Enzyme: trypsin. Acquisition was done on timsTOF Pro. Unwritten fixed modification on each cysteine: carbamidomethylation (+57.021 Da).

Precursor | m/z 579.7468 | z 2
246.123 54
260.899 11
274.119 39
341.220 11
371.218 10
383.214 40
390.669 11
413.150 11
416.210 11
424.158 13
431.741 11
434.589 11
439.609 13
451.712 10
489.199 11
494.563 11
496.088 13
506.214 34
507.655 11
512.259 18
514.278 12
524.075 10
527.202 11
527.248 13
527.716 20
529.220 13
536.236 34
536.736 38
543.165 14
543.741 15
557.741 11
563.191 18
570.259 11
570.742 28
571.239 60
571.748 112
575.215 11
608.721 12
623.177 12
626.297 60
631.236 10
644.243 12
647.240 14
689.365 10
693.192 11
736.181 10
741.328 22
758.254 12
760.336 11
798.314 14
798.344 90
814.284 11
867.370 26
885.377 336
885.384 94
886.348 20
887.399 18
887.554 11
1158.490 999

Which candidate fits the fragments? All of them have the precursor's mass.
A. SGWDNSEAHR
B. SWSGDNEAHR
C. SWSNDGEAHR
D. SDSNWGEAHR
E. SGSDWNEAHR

B = SWSGDNEAHR. Looking at matched b and y ions, we get 4 for A, 9 for B, 7 for C, 4 for D and 5 for E.

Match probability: 0.99
Labelled peaks: a2 246.123, b2 274.119, y3 383.214, y7-H2O^2 390.669, y4 512.259, y9-NH3^2 527.716, y9^2 536.236, y9^2+i 536.736, precursor-H2O^2 570.742, precursor-NH3^2 571.239, y5 626.297, b6 647.240, y6 741.328, y7 798.344, y8-H2O 867.370, y8 885.384, precursor 1158.490